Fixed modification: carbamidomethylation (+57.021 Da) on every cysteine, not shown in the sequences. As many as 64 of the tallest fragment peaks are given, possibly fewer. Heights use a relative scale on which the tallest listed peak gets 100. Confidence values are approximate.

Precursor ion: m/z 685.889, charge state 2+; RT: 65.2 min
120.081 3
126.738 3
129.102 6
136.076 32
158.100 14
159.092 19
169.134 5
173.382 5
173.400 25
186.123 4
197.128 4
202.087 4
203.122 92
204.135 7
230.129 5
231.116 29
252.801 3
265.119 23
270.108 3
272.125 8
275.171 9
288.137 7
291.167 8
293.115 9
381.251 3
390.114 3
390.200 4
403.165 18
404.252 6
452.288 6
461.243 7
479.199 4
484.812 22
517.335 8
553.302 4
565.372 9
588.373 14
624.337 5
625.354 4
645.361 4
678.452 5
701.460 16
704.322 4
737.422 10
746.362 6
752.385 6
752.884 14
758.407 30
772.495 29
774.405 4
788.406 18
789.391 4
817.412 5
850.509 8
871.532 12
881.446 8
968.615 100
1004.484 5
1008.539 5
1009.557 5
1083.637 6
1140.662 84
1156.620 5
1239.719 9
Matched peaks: 204.135: y2+ +GK | 291.167: y3+ +S | 404.252: y4+ +L | 517.335: y5+ +L | 588.373: y6+ +A | 701.460: y7+ +I | 772.495: y8+ +A | 968.615: y10+ +PV | 484.812: y10++ | 1083.637: y11+ +D | 1140.662: y12+ +G | 231.116: b2+ +MV | 288.137: b3+ +G | 403.165: b4+ +D | 129.102: y1-H2O+ | 186.123: y2-H2O+ | 203.122: a2+ | 169.134: int(PV-CO) | 197.128: int(PV) | 270.108: int(GDP) | 272.125: int(VGD) | 381.251: int(PVAI) | 452.288: int(PVAIA) | 565.372: int(PVAIAL)
Assignment: MVGDPVAIALLSGK [0.99]
Modified residues: none | Chemical formula: C61H107N15O18S | Calculated mass: 1369.7639 Da | Bond coverage: 10 of 13 | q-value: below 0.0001 | Protein match: Chaperone protein ClpB (clpB, A0A0D8FVV8) | Protein's organism: Ferrimicrobium acidiphilum | Neutral mass: 1369.763 Da | Order not fixed by the main ion series: M1-V2, P5-V6, G13-K14

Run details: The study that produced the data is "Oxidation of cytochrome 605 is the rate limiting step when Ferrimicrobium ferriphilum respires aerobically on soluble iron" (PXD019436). Taxonomy: Ferrimicrobium acidiphilum DSM 19497. Recorded for this sample: run type: fraction series; strain: DSM 19497; material: cells; fraction: basic reverse phase fraction 01. Protease: trypsin. Instrument: Orbitrap Fusion, HCD.